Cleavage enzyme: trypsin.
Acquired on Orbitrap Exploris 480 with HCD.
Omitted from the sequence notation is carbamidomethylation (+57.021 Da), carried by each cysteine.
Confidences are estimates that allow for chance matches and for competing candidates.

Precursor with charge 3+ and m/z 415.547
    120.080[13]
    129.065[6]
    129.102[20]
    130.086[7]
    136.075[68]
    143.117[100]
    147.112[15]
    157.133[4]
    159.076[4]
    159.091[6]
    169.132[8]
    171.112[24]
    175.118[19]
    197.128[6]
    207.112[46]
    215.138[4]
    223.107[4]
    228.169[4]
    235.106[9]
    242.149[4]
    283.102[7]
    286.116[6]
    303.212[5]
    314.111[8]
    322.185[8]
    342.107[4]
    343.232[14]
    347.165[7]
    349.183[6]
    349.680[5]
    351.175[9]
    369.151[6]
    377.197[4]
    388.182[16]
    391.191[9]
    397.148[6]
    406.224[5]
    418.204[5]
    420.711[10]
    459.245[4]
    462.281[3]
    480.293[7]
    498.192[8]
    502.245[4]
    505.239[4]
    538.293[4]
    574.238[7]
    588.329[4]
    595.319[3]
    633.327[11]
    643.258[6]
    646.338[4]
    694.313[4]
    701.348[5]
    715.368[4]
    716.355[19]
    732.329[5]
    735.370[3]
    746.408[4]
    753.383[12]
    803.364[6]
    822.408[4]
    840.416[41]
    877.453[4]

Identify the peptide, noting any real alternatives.
GIAYSGTDHPVK
Assignment confidence: 0.99

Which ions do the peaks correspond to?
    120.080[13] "?"
    129.065[6] "?"
    129.102[20] "y1-H2O"
    130.086[7] "y1-NH3"
    136.075[68] "immonium Y"
    143.117[100] "a2"
    147.112[15] "y1"
    157.133[4] "?"
    159.076[4] "internal GT"
    159.091[6] "?"
    169.132[8] "internal PV-CO"
    171.112[24] "b2"
    175.118[19] "?"
    197.128[6] "internal PV"
    207.112[46] "internal AY-CO"
    215.138[4] "?"
    223.107[4] "?"
    228.169[4] "y2-H2O"
    235.106[9] "internal AY"
    242.149[4] "b3"
    283.102[7] "?"
    286.116[6] "?"
    303.212[5] "?"
    314.111[8] "?"
    322.185[8] "?"
    342.107[4] "?"
    343.232[14] "y3"
    347.165[7] "?"
    349.183[6] "?"
    349.680[5] "?"
    351.175[9] "?"
    369.151[6] "?"
    377.197[4] "y7++"
    388.182[16] "?"
    391.191[9] "?"
    397.148[6] "?"
    406.224[5] "?"
    418.204[5] "?"
    420.711[10] "y8++"
    459.245[4] "?"
    462.281[3] "y4-H2O"
    480.293[7] "y4"
    498.192[8] "?"
    502.245[4] "y9++"
    505.239[4] "?"
    538.293[4] "?"
    574.238[7] "?"
    588.329[4] "?"
    595.319[3] "y5"
    633.327[11] "?"
    643.258[6] "?"
    646.338[4] "?"
    694.313[4] "?"
    701.348[5] "?"
    715.368[4] "?"
    716.355[19] "?"
    732.329[5] "?"
    735.370[3] "y7-H2O"
    746.408[4] "?"
    753.383[12] "y7"
    803.364[6] "?"
    822.408[4] "y8-H2O"
    840.416[41] "y8"
    877.453[4] "?"

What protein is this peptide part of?
NUP160 middle TPR domain-containing protein (npp-6, Q8T8M4), residues 907 to 918.